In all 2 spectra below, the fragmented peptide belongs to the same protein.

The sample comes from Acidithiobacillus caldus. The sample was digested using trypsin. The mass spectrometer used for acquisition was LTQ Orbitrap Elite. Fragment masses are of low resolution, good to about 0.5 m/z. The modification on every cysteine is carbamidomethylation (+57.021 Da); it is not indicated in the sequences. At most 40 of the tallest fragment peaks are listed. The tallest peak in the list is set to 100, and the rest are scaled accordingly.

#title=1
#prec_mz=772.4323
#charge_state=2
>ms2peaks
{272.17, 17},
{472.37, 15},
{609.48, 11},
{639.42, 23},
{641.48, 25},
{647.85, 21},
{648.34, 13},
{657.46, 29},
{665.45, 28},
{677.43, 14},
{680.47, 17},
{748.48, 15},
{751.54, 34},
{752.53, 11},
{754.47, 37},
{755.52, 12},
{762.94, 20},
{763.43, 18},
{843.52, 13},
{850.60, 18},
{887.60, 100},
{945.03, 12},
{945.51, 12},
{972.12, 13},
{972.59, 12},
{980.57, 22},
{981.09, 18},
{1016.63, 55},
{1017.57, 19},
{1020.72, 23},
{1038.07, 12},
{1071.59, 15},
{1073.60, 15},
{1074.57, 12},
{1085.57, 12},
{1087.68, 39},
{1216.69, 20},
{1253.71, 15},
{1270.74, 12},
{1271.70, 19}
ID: TLLEAEPLSLTTQK
Match confidence: confident, 99%
Explained peaks:
887.60 → y8
1016.63 → y9
1087.68 → y10
754.47 → b7
657.46 → b6
665.45 → y12(2+)
639.42 → b6-H2O
1216.69 → y11
1017.57 → y9 13C
763.43 → precursor-H2O(2+)
677.43 → y6
755.52 → b7 13C

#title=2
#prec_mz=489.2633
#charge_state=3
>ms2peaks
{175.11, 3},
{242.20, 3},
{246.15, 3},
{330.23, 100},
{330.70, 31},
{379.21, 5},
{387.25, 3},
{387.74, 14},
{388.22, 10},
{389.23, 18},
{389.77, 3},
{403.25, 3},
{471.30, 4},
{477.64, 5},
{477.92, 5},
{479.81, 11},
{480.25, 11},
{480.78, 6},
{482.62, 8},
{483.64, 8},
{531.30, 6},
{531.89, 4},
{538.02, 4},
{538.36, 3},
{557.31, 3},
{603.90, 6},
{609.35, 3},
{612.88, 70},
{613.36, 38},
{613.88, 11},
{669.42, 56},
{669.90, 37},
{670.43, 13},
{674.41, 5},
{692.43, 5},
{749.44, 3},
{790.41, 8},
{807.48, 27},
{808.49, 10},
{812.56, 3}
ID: KLYTADDSRQIR
Match confidence: confident, 99%
Explained peaks:
330.23 → y5(2+)
612.88 → y10(2+)
669.42 → y11(2+)
807.48 → b7
387.74 → y6(2+)
808.49 → b7 13C
790.41 → b7-NH3
531.30 → y9(2+)
692.43 → b6
674.41 → b6-H2O
387.25 → b3-H2O
175.11 → y1
242.20 → b2

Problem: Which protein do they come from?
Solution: AAA domain-containing protein (BAE27_02320, A0A1E7YQ84).

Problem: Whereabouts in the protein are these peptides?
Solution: KLYTADDSRQIR (46-57), TLLEAEPLSLTTQK (314-327).

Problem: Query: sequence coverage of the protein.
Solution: 7% of the protein: 26 of 349 residues.